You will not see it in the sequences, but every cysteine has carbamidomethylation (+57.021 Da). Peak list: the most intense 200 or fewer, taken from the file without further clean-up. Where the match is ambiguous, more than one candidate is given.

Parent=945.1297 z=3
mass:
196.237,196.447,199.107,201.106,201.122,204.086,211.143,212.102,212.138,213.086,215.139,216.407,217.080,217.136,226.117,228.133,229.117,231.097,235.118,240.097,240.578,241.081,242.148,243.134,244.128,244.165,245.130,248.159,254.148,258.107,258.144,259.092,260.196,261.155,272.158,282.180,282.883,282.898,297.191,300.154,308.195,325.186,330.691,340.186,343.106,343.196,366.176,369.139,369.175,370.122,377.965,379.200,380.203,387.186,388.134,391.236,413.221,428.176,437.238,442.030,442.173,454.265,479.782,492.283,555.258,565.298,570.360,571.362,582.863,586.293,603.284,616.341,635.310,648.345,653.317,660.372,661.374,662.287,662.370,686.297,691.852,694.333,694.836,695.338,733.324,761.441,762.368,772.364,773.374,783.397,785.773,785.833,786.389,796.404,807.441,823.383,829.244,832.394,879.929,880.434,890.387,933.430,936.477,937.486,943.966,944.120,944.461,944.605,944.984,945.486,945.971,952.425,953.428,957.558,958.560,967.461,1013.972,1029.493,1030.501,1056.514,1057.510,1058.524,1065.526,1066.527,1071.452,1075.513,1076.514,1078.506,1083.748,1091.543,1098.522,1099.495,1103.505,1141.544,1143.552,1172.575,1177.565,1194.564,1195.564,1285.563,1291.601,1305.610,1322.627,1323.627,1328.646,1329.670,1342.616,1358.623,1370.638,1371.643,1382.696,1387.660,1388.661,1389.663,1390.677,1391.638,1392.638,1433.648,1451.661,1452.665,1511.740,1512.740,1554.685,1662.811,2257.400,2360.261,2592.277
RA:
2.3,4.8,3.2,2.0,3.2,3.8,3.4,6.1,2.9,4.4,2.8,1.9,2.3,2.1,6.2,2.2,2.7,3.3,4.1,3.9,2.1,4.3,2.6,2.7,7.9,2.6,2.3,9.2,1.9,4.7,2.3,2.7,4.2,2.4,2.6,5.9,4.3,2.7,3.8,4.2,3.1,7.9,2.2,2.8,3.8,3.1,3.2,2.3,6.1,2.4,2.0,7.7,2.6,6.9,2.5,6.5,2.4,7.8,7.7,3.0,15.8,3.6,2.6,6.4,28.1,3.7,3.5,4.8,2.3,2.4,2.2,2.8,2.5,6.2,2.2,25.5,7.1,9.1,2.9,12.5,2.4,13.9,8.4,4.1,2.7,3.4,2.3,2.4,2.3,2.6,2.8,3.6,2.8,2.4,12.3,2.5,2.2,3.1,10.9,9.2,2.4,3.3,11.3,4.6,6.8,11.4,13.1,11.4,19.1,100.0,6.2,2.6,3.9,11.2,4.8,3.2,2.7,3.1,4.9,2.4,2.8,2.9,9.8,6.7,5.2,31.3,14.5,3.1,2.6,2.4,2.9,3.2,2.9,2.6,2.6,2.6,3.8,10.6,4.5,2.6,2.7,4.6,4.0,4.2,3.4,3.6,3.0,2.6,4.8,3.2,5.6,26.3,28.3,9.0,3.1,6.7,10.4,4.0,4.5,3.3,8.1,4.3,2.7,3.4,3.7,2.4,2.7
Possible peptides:
1. AATVAPHPNTDPPLEQEEEFPALMTK (99%)
Share of listed intensity explained: 35%
From protein: RING-type E3 ubiquitin transferase (ZNF598, A0A671X8I0)
Assignments:
y2: 248.16
y3: 379.20
y4: 492.28
y6: 660.37
y6²⁺: 330.69
y7: 807.44
y8: 936.48
y9: 1065.53
y10: 1194.56
y11: 1322.63
y12: 1451.66
y15²⁺: 879.93
b3: 244.13
b4: 343.20
b7: 648.35
b11: 1075.51
b12: 1172.58
b13²⁺: 635.31
b14: 1382.70
b14²⁺: 691.85
b15: 1511.74
b19²⁺: 1013.97
y11-NH3: 1305.61
y12-H2O: 1433.65
b3-H2O: 226.12
b4-H2O: 325.19
b11-H2O: 1057.51
b20-H2O²⁺: 1078.51
internal ATV-H2O: 254.15
internal ATV: 272.16
internal PAL: 282.18
internal PPL: 308.20
internal PLE: 340.19
internal EEE-H2O: 370.12
internal EEE: 388.13
internal PALM: 413.22
internal PNTD: 428.18
internal PPLE: 437.24
internal PPLEQ: 565.30
internal PHPNTD: 662.29
internal PPLEQE: 694.33
b3 13C: 245.13
y3 13C: 380.20
y6 13C: 661.37
internal PPLEQE 13C: 695.34
y15²⁺ 13C: 880.43
y8 13C: 937.49
y9 13C: 1066.53
b11 13C: 1076.51
y10 13C: 1195.56
y11 13C: 1323.63
y12 13C: 1452.67
b15 13C: 1512.74

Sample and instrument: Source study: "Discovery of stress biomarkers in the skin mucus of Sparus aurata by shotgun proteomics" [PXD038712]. The sample was prepared from Sparus aurata. The sample: material: skin mucus; treatment: hypoxia. The protein sample was treated with trypsin for digestion. MS/MS acquired on Q Exactive.